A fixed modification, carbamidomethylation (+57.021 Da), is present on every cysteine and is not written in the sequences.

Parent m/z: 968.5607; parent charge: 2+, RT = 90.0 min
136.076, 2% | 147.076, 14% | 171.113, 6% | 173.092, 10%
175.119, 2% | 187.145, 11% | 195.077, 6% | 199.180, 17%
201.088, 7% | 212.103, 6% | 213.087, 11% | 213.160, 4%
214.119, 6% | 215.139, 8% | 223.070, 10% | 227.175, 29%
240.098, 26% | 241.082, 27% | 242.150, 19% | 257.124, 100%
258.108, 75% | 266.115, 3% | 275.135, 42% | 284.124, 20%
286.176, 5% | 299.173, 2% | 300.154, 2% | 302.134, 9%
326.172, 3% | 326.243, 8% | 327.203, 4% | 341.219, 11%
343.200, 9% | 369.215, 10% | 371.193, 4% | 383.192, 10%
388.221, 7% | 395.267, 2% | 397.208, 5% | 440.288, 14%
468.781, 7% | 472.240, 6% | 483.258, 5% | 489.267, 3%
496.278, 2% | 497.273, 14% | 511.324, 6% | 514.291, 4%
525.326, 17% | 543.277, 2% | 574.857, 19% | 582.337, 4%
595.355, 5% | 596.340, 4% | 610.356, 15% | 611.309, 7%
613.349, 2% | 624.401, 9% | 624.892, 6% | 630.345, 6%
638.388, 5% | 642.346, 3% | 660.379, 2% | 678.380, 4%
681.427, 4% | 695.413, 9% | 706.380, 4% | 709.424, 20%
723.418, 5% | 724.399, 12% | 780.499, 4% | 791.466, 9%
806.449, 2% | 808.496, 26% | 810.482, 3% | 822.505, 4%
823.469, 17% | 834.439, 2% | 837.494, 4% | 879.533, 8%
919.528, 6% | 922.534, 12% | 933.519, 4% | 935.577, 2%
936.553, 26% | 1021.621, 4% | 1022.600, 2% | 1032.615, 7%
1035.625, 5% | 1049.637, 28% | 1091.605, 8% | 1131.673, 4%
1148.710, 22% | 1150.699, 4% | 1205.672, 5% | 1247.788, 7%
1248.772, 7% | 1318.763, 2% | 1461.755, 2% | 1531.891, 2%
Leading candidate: LLVNPTGIQIVVAETIQQ, almost certain
Modifications: none; Molecular formula: C87H150N22O27; Calculated mass: 1935.1041 Da; Precursor mass error: +1.4 ppm; Explained intensity: 56%; Bonds covered: 13 of 17; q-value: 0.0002; Protein's organism: Dreissena polymorpha; Observed mass: 1935.107 Da; Residues whose order the peaks leave open: P5-T6, V12-E14
Marked peaks: y2-H2O = 257.124, y2-NH3 = 258.108, y2 = 275.135, b2 = 227.175, b10 = 1049.637, b9 = 936.553, b8 = 808.496, b11 = 1148.710, AET-H2O internal = 284.124, a2 = 199.180, PTGIQI internal = 610.356, b4 = 440.288, y1 = 147.076, PTGIQ internal = 497.273, QIV internal = 341.219, PTGI internal = 369.215, b7 = 695.413, b8-NH3 = 791.466, TIQ internal = 343.200, AET internal = 302.134, b3 = 326.243, y3 = 388.221, b10-NH3 = 1032.615, b9-NH3 = 919.528, y4-NH3 = 472.240, b6 = 638.388, y3-NH3 = 371.193, a8 = 780.499, b11-NH3 = 1131.673, LVN internal = 327.203, b7-NH3 = 678.380, y4 = 489.267, VAE internal = 300.154, b15-NH3 = 1531.891, GIQ internal = 299.173

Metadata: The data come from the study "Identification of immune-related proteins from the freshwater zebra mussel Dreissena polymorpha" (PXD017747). The sample was taken from Dreissena polymorpha. The study looks for immune proteins of the zebra mussel Dreissena polymorpha by exposing pooled hemolymph ex vivo for 4 h to the protozoan Cryptosporidium parvum or to RNA poly I:C (a virus mimic), against unexposed controls. Hemocytes and plasma were analysed separately by label-free shotgun proteomics, with five replicates per condition and compartment. Proteolytic enzyme: trypsin. Instrument: Q Exactive HF.